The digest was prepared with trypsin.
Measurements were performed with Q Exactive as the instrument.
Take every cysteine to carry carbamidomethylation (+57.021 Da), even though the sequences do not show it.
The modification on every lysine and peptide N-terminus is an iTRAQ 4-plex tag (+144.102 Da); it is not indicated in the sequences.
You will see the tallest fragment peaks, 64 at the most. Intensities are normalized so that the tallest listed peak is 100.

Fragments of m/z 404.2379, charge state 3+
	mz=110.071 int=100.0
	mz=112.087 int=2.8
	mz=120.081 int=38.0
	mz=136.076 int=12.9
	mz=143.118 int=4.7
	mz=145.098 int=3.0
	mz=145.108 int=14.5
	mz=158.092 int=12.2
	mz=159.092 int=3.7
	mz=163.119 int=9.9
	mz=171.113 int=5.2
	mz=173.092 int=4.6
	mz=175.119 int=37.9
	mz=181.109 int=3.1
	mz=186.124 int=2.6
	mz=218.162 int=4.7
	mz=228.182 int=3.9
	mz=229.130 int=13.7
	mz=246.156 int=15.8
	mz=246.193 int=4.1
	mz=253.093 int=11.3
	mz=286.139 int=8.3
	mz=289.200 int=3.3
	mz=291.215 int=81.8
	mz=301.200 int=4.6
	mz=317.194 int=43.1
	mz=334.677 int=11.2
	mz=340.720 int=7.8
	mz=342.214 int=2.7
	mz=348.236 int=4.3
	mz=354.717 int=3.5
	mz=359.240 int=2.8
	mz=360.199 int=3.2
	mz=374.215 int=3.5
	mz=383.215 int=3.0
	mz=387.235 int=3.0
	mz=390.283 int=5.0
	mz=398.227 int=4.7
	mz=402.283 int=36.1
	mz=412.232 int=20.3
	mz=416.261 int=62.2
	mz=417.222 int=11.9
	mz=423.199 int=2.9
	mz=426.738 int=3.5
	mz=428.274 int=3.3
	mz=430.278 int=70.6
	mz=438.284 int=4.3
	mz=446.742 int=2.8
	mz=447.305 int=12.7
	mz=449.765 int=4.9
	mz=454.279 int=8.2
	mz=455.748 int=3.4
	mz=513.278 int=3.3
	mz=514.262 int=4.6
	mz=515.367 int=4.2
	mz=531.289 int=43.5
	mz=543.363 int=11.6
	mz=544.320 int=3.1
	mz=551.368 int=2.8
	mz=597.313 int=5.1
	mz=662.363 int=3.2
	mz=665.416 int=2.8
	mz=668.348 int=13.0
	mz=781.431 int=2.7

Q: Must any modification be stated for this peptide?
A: No modifications to list.

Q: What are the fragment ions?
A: 110.071 [H immonium]; 112.087 [R-NH3 immonium]; 143.118 [int GL-CO]; 145.108 [cleaved tag]; 158.092 [y1-NH3]; 171.113 [int GL]; 175.119 [y1]; 218.162 [a1]; 229.130 [y2-NH3]; 246.156 [b1]; 253.093 [int HD]; 286.139 [int DGL]; 289.200 [a2]; 317.194 [b2]; 334.677 [y6²⁺]; 342.214 [y3-NH3]; 359.240 [y3]; 398.227 [b6²⁺]; 402.283 [a3]; 416.261 [y4]; 423.199 [int IHDG]; 426.738 [b7²⁺]; 430.278 [b3]; 513.278 [y5-H2O]; 514.262 [y5-NH3]; 515.367 [a4]; 531.289 [y5]; 543.363 [b4]; 668.348 [y6]; 781.431 [y7]

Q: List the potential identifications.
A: TALIHDGLAR
Estimated confidence: 99%